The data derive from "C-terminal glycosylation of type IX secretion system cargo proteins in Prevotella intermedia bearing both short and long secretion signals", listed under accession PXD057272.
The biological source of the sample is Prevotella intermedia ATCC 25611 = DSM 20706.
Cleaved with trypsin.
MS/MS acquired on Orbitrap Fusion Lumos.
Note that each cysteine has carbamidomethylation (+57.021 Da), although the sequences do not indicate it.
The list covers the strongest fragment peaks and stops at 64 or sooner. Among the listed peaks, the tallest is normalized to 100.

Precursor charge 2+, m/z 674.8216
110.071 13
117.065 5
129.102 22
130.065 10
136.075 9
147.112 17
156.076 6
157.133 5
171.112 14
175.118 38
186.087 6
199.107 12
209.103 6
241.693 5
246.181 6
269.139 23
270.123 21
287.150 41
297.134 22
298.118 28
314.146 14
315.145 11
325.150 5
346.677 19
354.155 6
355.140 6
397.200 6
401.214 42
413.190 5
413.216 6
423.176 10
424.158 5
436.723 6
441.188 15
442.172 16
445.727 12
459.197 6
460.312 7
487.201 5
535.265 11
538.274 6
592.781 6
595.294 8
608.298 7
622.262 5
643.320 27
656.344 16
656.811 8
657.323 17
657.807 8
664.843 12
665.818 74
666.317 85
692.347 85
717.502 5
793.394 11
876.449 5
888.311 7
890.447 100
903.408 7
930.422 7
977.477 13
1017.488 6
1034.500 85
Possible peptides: {"QWGSPTPGHPER": "99%"}
Mods: none | Calculated mass: 1347.6320 Da | Precursor mass error: -2.5 ppm | Cleavages seen: 9 of 11 | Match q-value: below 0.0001 | Order not fixed by the main ion series: Q1-W2, P10-E11
Fragment assignments: y(8)+ = 890.45, y(6)+ = 692.35, precursor-H2O++ 13C = 666.32, y(10)+ = 1034.50, precursor-H2O++ = 665.82, y(3)+ = 401.21, a(2)+ = 287.15, y(1)+ = 175.12, b(2)-NH3+ = 298.12, b(2)-H2O+ = 297.13, y(6)++ = 346.68, b(4)-NH3+ = 442.17, b(4)-H2O+ = 441.19, int(PT-CO) = 171.11, y(9)+ = 977.48, immonium H = 110.07, y(8)++ = 445.73, int(PT) = 199.11, y(7)+ = 793.39, b(2)+ = 315.15, y(5)+ = 595.29, b(9)-H2O+ = 930.42, y(4)+ = 538.27, y(7)++ = 397.20, y(8)-H2O++ = 436.72, b(3)-H2O+ = 354.16, b(3)-NH3+ = 355.14, b(4)+ = 459.20